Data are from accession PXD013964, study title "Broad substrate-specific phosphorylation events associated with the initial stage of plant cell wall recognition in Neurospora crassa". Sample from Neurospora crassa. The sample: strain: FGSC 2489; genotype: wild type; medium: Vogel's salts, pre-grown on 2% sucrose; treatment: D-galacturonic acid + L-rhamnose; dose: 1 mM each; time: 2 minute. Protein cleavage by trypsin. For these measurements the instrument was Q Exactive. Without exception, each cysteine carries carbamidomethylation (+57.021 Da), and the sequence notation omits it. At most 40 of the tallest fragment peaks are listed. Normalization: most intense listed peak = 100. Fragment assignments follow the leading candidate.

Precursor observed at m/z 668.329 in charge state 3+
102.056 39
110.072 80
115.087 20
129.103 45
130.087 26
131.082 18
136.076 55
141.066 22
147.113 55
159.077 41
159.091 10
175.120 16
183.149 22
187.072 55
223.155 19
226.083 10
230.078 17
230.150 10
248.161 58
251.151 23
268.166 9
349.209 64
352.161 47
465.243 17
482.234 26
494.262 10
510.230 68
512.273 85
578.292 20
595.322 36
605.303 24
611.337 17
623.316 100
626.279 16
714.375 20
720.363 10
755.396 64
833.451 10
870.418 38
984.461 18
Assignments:
  623.316 b6
  512.273 y4
  110.072 imm. H
  510.230 b5
  755.396 y7
  349.209 y3
  248.161 y2
  147.113 y1
  136.076 imm. Y
  187.072 int(GE)
  352.161 int(DVH)
  129.103 y1-H2O
  159.077 b2
  102.056 imm. E
  870.418 y8
  595.322 a6
  130.087 y1-NH3
  482.234 a5
  605.303 b6-H2O
  251.151 int(HI)
  141.066 b2-H2O
  223.155 int(HI-CO)
  131.082 a2
  984.461 y9
  611.337 y5
  230.078 int(ND)
  465.243 int(DVHI)
  626.279 int(PLGEND)
  230.150 y2-H2O
  720.363 b7
  833.451 b8
  494.262 y4-H2O
  268.166 int(PLG)
First choice: GTDVHIPLGENDSGVYTTK, 0.99
Molecular formula: C86H135N23O32; Calculated mass: 2001.9643 Da; Intensity explained: 91%; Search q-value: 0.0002; Source protein: Branched-chain-amino-acid aminotransferase (NCU04292, Q1K779); Observed mass: 2001.965 Da; Order not fixed by the main ion series: G1-T2, D3-H5, G9-E10, S13-G14